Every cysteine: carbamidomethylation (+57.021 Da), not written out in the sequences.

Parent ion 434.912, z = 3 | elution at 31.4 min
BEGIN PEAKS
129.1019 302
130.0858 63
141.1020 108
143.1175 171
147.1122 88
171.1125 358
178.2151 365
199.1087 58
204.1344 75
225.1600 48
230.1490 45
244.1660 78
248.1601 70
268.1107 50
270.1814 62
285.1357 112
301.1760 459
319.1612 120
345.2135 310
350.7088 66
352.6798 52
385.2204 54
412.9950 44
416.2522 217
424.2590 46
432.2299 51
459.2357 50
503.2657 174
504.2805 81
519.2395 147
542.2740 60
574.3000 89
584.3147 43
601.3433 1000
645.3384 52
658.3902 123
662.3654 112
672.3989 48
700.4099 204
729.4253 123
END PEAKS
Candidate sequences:
1) KTAMAAAK[GG]APTK: 99%
Modifications: a diglycine remnant of ubiquitin on K8
Molecular formula: C55H99N17O17S
Theoretical neutral mass: 1301.7126 Da
Share of listed intensity explained: 30%
Cleavages seen: 9 of 11
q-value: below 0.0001
Source protein: Large ribosomal subunit protein eL24 (RPL24, P83731)
Precursor neutral mass: 1301.714 Da
Stretches of unproven order: K1-T2, A3-M4
Annotation: y1-H2O at 129.1019, y1-NH3 at 130.0858, y1 at 147.1122, b2 at 230.1490, y2 at 248.1601, y3 at 345.2135, internal AAK[GG] at 385.2204, y4 at 416.2522, b4 at 432.2299, b5 at 503.2657, b6 at 574.3000, b7 at 645.3384, y5 at 658.3902, y6 at 729.4253

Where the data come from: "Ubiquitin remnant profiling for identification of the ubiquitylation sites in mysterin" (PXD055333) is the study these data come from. Sample source (organism): Homo sapiens. Conditions of this sample: strain: HEK293T; material: cells; genotype: mysterin wild type overexpression; extract: K-ε-GG ubiquitin remnant peptide enrichment. Peptides were generated by digestion with trypsin. The peptide ions were fragmented by HCD; the mass spectrometer was Orbitrap Fusion Lumos.